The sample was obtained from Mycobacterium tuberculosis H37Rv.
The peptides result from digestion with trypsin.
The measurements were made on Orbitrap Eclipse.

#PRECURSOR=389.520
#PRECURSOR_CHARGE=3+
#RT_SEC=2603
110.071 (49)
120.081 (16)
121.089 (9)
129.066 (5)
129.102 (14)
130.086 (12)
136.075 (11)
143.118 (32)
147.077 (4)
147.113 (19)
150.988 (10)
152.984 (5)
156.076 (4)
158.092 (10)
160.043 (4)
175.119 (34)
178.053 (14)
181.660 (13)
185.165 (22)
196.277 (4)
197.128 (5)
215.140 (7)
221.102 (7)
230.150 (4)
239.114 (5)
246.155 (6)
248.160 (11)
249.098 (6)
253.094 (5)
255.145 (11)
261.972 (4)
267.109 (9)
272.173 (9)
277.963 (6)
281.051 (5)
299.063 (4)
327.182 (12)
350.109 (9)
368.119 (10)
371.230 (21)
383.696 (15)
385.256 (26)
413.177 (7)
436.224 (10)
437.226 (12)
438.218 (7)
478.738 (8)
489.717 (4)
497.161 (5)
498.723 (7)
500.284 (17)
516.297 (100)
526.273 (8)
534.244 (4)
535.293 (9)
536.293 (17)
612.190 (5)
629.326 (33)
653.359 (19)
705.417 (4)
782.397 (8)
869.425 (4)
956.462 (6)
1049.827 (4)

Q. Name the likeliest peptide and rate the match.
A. GLDDHEDLPR
How sure: firm

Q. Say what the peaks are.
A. 110.071 immonium H, 143.118 a2, 158.092 y1-NH3, 175.119 y1, 255.145 y2-NH3, 272.173 y2, 368.119 int(DDH), 383.696 y6 2+, 385.256 y3, 489.717 y8-H2O 2+, 497.161 int(DDHE), 498.723 y8 2+, 500.284 y4, 629.326 y5
Likely also present: VISSEHPMLR/3 at m/z 390.21, with 516.297 y4, 653.359 y5, 782.397 y6, 869.425 y7, 956.462 y8